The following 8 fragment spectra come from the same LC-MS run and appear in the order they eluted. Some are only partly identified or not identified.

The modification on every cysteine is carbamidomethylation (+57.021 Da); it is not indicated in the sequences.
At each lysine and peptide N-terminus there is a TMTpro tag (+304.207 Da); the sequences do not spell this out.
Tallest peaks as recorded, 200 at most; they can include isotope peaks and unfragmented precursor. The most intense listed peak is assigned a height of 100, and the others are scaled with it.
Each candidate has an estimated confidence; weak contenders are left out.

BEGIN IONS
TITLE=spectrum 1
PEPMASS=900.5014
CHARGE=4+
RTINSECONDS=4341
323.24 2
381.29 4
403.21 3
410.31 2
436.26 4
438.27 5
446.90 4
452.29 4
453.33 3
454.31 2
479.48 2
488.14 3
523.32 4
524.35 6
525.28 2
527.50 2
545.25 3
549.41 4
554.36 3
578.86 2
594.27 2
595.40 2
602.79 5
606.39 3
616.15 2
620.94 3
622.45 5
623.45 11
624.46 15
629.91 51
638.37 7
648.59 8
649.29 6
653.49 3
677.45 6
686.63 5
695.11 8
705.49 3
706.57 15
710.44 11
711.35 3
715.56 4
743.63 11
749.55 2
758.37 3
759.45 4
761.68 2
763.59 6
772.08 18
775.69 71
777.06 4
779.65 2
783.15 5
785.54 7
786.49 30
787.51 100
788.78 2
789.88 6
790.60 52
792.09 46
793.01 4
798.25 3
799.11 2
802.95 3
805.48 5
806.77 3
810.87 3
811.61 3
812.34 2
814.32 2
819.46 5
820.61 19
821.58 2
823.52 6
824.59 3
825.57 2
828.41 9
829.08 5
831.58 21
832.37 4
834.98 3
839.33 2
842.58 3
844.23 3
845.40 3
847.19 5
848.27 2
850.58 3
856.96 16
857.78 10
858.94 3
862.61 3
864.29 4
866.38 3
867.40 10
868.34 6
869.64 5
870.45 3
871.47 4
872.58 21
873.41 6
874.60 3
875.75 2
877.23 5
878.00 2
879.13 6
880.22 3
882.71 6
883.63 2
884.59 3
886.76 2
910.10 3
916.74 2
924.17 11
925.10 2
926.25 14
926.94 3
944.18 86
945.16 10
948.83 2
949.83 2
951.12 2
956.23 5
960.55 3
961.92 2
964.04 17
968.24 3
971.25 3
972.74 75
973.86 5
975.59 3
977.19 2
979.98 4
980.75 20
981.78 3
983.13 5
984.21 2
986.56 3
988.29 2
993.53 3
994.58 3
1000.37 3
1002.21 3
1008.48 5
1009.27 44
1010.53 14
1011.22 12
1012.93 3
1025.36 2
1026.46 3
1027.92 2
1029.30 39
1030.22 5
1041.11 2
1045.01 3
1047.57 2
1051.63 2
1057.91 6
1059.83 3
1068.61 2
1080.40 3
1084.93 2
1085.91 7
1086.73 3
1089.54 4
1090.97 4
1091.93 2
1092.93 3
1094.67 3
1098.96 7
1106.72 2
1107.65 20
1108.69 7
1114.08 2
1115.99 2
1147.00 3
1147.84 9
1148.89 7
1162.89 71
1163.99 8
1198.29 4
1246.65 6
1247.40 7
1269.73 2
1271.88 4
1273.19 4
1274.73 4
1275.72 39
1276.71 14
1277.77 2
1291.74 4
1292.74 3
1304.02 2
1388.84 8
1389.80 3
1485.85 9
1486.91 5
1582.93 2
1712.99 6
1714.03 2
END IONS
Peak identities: none
Interpretation: not identified

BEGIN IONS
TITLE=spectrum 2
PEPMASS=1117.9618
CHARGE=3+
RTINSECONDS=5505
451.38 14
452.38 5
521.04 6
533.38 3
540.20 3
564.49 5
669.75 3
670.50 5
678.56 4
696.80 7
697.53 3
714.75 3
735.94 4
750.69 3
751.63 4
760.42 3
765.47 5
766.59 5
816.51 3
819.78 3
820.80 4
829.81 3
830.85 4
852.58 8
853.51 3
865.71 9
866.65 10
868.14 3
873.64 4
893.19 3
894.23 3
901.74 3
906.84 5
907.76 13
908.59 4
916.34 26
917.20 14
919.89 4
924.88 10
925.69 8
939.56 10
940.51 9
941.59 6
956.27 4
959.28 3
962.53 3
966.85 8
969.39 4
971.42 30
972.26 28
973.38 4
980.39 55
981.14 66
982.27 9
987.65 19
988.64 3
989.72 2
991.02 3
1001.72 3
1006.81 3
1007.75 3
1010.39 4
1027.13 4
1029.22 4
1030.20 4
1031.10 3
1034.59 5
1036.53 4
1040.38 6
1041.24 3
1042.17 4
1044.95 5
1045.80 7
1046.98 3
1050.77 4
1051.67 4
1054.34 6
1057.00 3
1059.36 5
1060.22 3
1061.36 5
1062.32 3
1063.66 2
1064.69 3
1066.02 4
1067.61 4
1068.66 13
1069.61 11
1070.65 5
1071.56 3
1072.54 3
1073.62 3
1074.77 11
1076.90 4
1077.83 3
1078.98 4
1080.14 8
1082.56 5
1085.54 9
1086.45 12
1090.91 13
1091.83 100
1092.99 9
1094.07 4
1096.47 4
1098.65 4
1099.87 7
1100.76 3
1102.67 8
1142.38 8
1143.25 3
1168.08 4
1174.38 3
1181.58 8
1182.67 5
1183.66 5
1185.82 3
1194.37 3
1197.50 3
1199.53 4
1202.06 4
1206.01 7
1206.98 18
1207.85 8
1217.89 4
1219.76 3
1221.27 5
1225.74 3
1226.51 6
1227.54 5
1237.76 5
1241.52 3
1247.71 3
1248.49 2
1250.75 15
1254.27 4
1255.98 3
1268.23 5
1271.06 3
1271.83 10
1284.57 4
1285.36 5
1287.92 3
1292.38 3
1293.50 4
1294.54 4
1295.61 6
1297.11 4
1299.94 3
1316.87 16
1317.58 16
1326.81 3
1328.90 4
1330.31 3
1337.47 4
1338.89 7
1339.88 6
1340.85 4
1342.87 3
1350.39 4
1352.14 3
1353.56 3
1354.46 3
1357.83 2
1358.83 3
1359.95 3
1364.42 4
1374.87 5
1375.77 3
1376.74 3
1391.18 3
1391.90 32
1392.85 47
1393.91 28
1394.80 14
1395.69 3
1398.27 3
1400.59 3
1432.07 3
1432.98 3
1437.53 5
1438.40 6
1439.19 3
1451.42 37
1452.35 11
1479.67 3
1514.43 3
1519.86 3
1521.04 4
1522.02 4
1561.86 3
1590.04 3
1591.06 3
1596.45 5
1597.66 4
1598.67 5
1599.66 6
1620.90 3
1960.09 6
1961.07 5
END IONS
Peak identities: y(1) +K = 451.38, y(2) +I = 564.49, y(3) +N = 678.56, y(4) +S = 765.47, y(5) +S = 852.58, y(6) +S = 939.56, y(7) +E = 1068.66, y(10) +PII = 1391.90, y(11) +Q = 1519.86, y(12) +T = 1620.90, y(19)²⁺ = 1250.75, b(6) = 1338.89, b(9)²⁺ +CCA = 865.71, b(10)²⁺ +T = 916.34, b(11)²⁺ +Q = 980.39, b(13)²⁺ +PI = 1085.54, b(11)-H2O²⁺ = 971.42, y(1) isotope = 452.38, y(5) isotope = 853.51, y(7) isotope = 1069.61, b(6) isotope = 1339.88
Interpretation: KLEVFLCCATQPIIESSSNIK picked at isotope +2
Estimated confidence: 50%
Could also be: KLEVFLCCATQ(deam)PIIESSSNIK picked at isotope +1 - 45%
A deamidated peptide is hard to tell from a heavier isotope of the unmodified one.

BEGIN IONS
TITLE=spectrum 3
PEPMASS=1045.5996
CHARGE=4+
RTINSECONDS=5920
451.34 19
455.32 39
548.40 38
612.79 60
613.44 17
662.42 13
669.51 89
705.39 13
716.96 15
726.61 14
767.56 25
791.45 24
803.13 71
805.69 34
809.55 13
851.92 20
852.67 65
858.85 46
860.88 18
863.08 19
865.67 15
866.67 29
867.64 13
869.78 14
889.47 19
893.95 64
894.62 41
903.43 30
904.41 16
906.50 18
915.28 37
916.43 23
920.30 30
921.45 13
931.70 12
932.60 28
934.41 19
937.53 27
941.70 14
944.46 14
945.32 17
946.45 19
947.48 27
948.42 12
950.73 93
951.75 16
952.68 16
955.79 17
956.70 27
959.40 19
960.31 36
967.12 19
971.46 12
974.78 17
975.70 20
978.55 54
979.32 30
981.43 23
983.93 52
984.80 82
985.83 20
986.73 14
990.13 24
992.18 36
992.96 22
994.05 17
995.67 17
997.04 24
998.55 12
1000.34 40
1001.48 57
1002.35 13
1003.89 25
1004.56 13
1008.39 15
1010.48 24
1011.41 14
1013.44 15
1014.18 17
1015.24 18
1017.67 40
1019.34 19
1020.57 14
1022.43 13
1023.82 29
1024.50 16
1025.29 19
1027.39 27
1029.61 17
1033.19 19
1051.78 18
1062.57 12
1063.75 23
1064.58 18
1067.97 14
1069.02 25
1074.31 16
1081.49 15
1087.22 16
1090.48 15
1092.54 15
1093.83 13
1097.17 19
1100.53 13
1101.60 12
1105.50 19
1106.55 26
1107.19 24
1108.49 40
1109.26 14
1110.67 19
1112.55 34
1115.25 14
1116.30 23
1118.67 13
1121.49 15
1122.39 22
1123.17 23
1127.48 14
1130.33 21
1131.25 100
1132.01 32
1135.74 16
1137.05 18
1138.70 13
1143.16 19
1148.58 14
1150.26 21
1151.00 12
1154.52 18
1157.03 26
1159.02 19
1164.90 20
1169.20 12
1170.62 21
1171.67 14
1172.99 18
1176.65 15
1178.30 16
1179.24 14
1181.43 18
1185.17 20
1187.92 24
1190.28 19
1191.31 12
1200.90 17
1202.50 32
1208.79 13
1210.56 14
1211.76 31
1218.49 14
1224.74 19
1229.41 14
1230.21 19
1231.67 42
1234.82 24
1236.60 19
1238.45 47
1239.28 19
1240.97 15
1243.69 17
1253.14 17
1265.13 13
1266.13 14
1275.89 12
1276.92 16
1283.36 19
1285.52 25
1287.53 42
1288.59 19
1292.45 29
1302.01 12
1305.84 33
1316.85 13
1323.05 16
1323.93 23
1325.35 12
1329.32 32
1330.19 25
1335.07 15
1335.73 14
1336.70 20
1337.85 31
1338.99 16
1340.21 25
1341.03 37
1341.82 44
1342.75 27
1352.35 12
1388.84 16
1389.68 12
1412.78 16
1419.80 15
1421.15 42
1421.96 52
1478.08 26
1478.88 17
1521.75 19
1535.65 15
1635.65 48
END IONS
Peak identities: y(1) +K = 451.34, y(2) +P = 548.40, y(3) +N = 662.42, y(4) +E = 791.45, y(5) +D = 906.50, y(9)²⁺ = 805.69, y(15)²⁺ = 1131.25, y(16)²⁺ +I = 1187.92, y(17)²⁺ +T = 1238.45, y(18)²⁺ +V = 1287.53, y(18)³⁺ = 858.85, y(22)²⁺ = 1478.08, y(25)²⁺ +SLD = 1635.65, b(3)²⁺ +KGN(deam) = 455.32, b(6) +SLD = 1224.74, b(6)²⁺ = 612.79, b(7) +I = 1337.85, b(7)²⁺ = 669.51, b(10)²⁺ +PVA = 803.13, b(11)²⁺ +V = 852.67, b(14)²⁺ +TIF = 1033.19, y(21)²⁺ or b(22)²⁺ = 1421.15, b(7) isotope = 1338.99
Interpretation: KGN(deam)SLDIPVAVTIFFGANDSALKDENPK picked at isotope +1
Estimated confidence: 90%
Could also be: none

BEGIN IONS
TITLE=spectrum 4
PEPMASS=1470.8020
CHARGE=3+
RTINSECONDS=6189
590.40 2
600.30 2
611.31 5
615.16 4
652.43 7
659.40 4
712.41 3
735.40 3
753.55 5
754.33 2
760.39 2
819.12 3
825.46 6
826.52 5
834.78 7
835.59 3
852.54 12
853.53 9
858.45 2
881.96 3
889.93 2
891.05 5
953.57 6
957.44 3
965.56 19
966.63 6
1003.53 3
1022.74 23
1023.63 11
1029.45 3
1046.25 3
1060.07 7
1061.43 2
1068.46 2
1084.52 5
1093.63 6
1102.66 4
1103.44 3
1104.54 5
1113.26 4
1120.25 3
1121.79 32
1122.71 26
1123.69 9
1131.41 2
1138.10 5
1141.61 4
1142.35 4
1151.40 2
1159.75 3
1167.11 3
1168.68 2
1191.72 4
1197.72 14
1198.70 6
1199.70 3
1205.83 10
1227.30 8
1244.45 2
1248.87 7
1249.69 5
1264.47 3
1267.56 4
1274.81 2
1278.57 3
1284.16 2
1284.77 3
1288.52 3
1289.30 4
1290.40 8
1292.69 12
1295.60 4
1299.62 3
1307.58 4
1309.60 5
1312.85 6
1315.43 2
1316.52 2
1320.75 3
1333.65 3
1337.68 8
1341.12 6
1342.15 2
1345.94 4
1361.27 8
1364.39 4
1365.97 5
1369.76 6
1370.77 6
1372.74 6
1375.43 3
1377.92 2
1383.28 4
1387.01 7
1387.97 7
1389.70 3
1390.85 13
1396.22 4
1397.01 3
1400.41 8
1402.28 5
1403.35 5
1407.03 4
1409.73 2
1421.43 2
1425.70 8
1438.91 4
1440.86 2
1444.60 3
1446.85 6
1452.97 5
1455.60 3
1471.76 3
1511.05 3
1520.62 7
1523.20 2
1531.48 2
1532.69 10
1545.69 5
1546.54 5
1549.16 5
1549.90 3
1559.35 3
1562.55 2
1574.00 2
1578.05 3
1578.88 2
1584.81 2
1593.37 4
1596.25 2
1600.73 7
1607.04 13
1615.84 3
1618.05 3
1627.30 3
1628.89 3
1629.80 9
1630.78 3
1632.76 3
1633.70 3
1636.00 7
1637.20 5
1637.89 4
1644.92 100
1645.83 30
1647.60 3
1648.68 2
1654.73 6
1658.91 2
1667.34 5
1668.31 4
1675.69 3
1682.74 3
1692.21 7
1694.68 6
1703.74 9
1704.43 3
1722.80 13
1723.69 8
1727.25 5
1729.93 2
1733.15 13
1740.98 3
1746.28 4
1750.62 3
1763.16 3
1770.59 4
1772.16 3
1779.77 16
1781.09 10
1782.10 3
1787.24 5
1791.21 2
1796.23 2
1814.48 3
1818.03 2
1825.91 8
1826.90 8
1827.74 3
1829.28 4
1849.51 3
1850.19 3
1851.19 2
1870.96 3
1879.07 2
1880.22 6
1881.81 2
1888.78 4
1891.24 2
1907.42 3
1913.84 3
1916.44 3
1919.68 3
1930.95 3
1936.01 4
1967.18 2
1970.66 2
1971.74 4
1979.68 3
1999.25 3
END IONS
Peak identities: y(2) +CK = 611.31, y(3) +T = 712.41, y(4) +L = 825.46, y(5) +Q = 953.57, y(6) +M = 1084.52, y(7) +L = 1197.72, y(9) +GD = 1369.76, y(11) +ME = 1629.80, y(13) +PV = 1825.91, y(24)²⁺ = 1644.92, y(26)²⁺ +GV = 1722.80, y(27)²⁺ +L = 1779.77, b(3) +AYL = 652.43, b(4) +T = 753.55, b(5) +V = 852.54, b(6) +L = 965.56, b(7) +G = 1022.74, b(8) +V = 1121.79, b(17)²⁺ = 1205.83, b(19)²⁺ +SS = 1292.69, b(21)²⁺ +PV = 1390.85, b(25)²⁺ = 1607.04, b(6) isotope = 966.63, b(7) isotope = 1023.63, b(8) isotope = 1122.71, y(7) isotope = 1198.70, y(11) isotope = 1630.78, y(13) isotope = 1826.90
Interpretation: AYLTVLGVPEKPQ(deam)ISGFSSPVMEGDLMQLTCK picked at isotope +1
Estimated confidence: 85%
Could also be: something else - 15%

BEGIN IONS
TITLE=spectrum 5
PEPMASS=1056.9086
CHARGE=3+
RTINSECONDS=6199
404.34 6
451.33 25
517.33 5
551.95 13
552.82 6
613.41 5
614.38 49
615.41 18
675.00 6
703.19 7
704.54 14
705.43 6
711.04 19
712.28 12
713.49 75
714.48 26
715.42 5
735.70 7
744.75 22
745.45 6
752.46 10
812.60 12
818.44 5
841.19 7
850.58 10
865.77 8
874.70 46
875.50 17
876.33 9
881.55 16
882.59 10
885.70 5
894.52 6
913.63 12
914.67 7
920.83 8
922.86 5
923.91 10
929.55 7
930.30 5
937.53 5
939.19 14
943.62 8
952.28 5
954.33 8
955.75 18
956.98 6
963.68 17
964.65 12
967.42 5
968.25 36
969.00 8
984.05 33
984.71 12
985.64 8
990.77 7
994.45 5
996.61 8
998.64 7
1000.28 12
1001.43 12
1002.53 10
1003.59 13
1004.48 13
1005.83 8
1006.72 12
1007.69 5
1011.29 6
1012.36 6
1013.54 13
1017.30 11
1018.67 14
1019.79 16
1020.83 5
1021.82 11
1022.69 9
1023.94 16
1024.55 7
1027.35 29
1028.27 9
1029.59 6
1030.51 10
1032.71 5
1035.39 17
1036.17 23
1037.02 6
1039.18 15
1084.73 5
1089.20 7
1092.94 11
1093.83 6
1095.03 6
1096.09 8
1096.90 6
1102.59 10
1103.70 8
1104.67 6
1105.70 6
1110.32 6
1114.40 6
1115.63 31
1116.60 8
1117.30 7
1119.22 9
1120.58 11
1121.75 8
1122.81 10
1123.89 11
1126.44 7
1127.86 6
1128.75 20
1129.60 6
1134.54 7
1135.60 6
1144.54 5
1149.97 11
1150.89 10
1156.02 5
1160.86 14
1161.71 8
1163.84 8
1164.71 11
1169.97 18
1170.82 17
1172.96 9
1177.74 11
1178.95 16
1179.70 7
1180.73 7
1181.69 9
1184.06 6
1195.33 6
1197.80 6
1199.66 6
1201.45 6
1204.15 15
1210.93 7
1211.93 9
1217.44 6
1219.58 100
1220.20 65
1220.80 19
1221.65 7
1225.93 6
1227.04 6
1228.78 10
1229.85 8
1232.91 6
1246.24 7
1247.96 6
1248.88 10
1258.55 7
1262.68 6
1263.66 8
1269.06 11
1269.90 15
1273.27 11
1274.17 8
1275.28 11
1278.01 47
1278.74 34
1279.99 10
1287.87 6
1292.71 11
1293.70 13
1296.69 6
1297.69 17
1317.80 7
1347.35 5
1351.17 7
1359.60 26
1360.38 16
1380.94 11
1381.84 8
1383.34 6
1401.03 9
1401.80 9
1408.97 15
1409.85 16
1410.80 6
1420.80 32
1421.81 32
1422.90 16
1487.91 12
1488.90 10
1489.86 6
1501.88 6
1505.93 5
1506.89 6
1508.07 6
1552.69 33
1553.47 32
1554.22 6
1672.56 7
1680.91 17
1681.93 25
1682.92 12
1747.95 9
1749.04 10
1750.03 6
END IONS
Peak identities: y(1) +K = 451.33, y(2) +Y = 614.38, y(3) +V = 713.49, y(4) +V = 812.60, y(5) +T = 913.63, y(6) +A = 984.71, y(7) +M = 1115.63, y(8) +F = 1262.68, y(10) +PQ = 1487.91, y(12) +PY = 1747.95, y(12)²⁺ = 874.70, y(19)²⁺ = 1297.69, b(1) +V = 404.34, b(2) +I = 517.33, b(5) +GEF = 850.58, b(6) +L = 963.68, b(8) +SN = 1164.71, b(9) +Q = 1292.71, b(10) +Q = 1420.80, b(12) +PY = 1680.91, b(20)²⁺ = 1278.01, b(17)-H2O²⁺ = 1119.22, y(2) isotope = 615.41, y(3) isotope = 714.48, y(5) isotope = 914.67, b(6) isotope = 964.65, y(6) isotope = 985.64, y(7) isotope = 1116.60, b(10) isotope = 1421.81, y(10) isotope = 1488.90, y(12) isotope = 1749.04
Interpretation: VIGEFLSNQQPYPQFMATVVYK picked at isotope +1
Estimated confidence: 60%
Could also be: VIGEFLSNQQPYPQ(deam)FMATVVYK - 15%; VIGEFLSN(deam)QQPYPQFMATVVYK - 10%; VIGEFLSNQQ(deam)PYPQFMATVVYK - 5%
A deamidated peptide is hard to tell from a heavier isotope of the unmodified one.

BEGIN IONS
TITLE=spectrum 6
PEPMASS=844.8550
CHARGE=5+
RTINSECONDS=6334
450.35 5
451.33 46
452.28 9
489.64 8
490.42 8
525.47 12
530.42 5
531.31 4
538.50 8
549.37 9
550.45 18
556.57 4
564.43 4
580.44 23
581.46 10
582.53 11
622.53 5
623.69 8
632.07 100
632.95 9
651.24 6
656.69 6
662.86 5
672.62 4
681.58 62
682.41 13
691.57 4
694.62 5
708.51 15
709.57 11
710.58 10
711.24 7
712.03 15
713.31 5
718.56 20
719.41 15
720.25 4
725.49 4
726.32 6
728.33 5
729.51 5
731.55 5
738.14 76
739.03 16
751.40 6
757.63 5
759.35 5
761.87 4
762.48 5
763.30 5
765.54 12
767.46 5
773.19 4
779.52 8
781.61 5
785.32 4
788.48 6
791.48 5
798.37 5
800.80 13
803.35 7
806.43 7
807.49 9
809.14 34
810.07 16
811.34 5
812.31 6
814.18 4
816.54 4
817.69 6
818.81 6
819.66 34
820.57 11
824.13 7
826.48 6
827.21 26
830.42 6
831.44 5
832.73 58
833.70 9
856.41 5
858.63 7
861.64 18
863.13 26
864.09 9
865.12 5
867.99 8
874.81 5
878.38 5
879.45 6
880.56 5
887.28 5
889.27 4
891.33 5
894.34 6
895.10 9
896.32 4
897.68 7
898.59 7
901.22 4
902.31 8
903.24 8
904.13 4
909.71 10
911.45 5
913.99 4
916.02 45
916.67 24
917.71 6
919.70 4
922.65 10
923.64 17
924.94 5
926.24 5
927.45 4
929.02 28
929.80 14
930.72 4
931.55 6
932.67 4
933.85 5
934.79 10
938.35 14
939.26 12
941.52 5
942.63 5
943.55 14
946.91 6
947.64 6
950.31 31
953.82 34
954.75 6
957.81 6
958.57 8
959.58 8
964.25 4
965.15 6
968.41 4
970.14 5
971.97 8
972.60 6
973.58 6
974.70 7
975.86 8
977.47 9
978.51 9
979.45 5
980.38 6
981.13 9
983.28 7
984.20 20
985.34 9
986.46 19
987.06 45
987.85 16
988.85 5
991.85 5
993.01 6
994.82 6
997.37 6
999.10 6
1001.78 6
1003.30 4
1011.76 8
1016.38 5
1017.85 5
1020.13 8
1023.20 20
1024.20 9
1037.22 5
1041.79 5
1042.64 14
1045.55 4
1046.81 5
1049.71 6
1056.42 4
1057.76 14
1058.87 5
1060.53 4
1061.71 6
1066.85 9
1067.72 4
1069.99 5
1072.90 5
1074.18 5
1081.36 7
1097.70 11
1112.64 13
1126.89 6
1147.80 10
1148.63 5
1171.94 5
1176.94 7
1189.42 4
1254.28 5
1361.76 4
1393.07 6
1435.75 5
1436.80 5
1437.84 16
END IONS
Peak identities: y(1) +K = 451.33, y(2) +E = 580.44, y(3) +Q = 708.51, y(4) +A = 779.52, y(10) = 1435.75, y(10)²⁺ = 718.56, y(12)²⁺ +VK = 984.20, y(16)³⁺ = 832.73, y(18)³⁺ +YS = 916.02, y(19)³⁺ +L = 953.82, y(22)³⁺ +NVV = 1057.76, b(4) = 751.40, b(5) +Q = 879.45, b(9)²⁺ = 632.07, b(10) +V = 1361.76, b(10)²⁺ = 681.58, b(11)²⁺ +L = 738.14, b(12)²⁺ +Y = 819.66, y(1) isotope = 452.28, y(2) isotope = 581.46, y(10) isotope = 1436.80
Interpretation: AFVEQVANVVLYSSDYYVKPVAMEEAQEK picked at isotope +1
Estimated confidence: 98%
Could also be: none

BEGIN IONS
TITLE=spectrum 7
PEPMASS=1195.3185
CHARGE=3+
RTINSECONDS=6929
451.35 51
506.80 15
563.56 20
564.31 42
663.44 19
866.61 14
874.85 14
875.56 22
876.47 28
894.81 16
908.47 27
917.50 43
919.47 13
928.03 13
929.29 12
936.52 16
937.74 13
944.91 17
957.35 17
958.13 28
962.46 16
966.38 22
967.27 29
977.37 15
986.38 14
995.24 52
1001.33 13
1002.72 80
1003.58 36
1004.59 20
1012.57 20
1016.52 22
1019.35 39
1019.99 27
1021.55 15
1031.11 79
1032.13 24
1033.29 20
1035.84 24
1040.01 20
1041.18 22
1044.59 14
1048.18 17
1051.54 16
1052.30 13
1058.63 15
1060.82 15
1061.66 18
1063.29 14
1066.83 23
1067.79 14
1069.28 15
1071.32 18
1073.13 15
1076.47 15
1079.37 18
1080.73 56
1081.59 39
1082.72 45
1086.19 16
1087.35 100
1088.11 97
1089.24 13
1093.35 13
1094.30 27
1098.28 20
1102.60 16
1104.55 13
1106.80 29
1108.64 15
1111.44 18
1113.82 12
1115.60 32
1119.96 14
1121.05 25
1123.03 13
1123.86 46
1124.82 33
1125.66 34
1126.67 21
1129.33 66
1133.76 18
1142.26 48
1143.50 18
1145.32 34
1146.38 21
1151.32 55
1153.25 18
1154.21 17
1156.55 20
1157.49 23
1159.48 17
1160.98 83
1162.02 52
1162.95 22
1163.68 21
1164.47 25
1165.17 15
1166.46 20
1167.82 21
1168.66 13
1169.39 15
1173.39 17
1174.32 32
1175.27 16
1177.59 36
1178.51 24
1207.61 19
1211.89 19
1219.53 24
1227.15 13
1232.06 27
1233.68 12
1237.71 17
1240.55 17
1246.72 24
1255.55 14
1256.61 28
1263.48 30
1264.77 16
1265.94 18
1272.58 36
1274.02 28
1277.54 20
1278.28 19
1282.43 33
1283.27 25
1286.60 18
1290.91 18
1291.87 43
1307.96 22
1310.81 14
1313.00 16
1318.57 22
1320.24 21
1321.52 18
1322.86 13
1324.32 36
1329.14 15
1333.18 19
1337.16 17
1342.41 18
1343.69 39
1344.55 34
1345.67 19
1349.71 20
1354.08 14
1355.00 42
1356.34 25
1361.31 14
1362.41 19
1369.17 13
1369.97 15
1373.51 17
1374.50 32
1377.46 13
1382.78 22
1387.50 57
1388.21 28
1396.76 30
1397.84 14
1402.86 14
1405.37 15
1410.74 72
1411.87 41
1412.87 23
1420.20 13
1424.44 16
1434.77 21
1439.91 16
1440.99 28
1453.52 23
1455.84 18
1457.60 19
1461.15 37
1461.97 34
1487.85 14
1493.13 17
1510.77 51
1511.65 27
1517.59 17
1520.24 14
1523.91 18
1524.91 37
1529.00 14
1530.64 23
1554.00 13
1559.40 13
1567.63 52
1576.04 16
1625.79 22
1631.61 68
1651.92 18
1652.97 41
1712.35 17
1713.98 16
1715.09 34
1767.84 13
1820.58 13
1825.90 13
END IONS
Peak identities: y(1) +K = 451.35, y(2) +I = 564.31, y(3) +V = 663.44, y(6) +PLE = 1002.72, y(8) +TC = 1263.48, y(9) +F = 1410.74, y(10) +I = 1523.91, y(12) +GA = 1651.92, y(23)²⁺ = 1355.00, y(27)²⁺ = 1576.04, b(5) = 876.47, b(15)²⁺ = 917.50, b(16)²⁺ +V = 967.27, b(18)²⁺ +GA = 1031.11, b(20)²⁺ +IF = 1160.98, b(21)²⁺ +T = 1211.89, b(22)²⁺ +C = 1291.87, b(24)²⁺ +PL = 1396.76, b(25)²⁺ +E = 1461.15, b(26)²⁺ +V = 1510.77, b(27)²⁺ +I = 1567.63, y(6) isotope = 1003.58, y(9) isotope = 1411.87
Interpretation: EN(deam)TLLHLFAGGCGGTVGAIFTCPLEVIK
Estimated confidence: 85%
Could also be: something else - 15%
Mass error: +7.3 ppm

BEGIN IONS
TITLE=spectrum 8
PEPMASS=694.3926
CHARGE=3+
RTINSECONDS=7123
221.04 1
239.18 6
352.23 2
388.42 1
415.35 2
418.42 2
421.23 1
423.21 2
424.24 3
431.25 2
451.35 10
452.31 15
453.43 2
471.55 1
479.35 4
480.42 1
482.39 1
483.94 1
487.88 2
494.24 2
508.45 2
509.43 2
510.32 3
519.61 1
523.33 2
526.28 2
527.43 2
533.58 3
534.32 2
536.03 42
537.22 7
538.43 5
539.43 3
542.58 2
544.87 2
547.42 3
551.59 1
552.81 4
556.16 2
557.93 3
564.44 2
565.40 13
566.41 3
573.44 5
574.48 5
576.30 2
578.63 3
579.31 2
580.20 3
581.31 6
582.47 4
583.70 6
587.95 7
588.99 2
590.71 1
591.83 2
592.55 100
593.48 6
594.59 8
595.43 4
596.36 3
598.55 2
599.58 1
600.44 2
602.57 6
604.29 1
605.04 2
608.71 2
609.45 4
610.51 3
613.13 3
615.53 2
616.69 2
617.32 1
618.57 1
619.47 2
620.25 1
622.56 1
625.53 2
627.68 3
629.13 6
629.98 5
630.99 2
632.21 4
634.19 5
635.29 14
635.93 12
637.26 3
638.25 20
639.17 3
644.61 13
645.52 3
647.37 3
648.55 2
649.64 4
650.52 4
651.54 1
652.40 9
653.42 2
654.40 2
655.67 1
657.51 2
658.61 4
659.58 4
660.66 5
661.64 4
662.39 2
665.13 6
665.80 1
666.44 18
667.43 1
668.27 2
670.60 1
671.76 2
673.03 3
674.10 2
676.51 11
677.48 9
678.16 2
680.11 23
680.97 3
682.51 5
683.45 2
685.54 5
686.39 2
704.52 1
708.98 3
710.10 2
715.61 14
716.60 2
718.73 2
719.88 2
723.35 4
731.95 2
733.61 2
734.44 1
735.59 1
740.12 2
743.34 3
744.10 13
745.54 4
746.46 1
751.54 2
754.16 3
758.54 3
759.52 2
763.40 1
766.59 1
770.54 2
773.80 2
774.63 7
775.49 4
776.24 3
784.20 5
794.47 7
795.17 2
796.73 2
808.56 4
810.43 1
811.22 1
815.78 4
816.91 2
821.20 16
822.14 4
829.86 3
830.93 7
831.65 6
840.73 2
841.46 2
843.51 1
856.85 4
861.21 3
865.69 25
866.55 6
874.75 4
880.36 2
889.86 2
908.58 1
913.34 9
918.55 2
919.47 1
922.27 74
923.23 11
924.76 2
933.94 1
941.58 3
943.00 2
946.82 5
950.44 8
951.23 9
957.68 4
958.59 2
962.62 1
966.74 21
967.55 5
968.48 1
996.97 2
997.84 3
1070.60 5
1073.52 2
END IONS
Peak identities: y(2) +GY = 239.18, y(5) +AAI = 494.24, y(7) +GT = 652.40, y(8) +A = 723.35, b(5)²⁺ = 452.31, b(9)²⁺ = 644.61, b(10)²⁺ +A = 680.11, b(11)²⁺ +A = 715.61, b(12)²⁺ +G = 744.10, b(15)²⁺ +TAA = 865.69, b(16)²⁺ +I = 922.27, b(17)²⁺ +G = 950.44, b(14)-H2O²⁺ = 821.20, b(9)-H2O²⁺ or y(7)-NH3 = 635.29, y(7) isotope = 653.42
Interpretation: VEWIAAVTIAAGTAAIGY
Estimated confidence: 90%
Could also be: none
Mass error: +1.5 ppm

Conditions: The biological source of the sample is Homo sapiens. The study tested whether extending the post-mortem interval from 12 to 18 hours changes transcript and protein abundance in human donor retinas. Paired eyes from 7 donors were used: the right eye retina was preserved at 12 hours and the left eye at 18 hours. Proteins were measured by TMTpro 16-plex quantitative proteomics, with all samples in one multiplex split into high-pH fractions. The sample: material: retina (macular punch inferior to fovea); mixed in multiplex: post-mortem interval 12 h and 18 h, 7 donors; fraction: high pH fraction 40% acetonitrile. The enzyme used for digestion was trypsin. Acquired on Orbitrap Eclipse with CID. MS2 resolution: low (0.5 m/z tolerance).